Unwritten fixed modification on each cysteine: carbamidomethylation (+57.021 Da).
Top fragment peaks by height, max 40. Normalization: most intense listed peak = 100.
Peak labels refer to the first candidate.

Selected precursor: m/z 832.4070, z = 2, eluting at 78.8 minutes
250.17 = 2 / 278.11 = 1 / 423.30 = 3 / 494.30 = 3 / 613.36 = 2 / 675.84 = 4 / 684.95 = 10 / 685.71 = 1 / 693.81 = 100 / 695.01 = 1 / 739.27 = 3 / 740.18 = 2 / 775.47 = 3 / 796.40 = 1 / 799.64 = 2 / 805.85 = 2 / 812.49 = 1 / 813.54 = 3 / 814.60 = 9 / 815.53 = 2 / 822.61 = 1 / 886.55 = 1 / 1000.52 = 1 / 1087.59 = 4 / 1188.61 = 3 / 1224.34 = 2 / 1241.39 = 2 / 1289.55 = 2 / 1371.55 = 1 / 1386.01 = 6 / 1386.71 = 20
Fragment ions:
* 613.36 = y5
* 1087.59 = y9
* 1188.61 = y10
* 1386.71 = y12
* 693.81 = y12²⁺
* 775.47 = y13²⁺
* 278.11 = b2
* 684.95 = y12-H2O²⁺
* 250.17 = a2
Candidate: NYPTTSNSWLAFEK[+6.0201]
Confidence: 99%
Chemical formula: C70[13C]6H108N18O24; Theoretical neutral mass: 1662.7985 Da; Explained intensity: 73%; Bond coverage: 5 of 13; Residues the ladder does not order: P3-T4, S6-W9, L10-K14

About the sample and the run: The sample derives from Saccharomyces cerevisiae. The sample: material: mother cells; treatment: alpha-factor synchronization; time: one cell cycle after G1 release; fraction: fraction 10. Digestion protease: trypsin. The experiment used LTQ Orbitrap as its mass spectrometer. Fragments were measured at unit resolution, so match them within 0.5 m/z.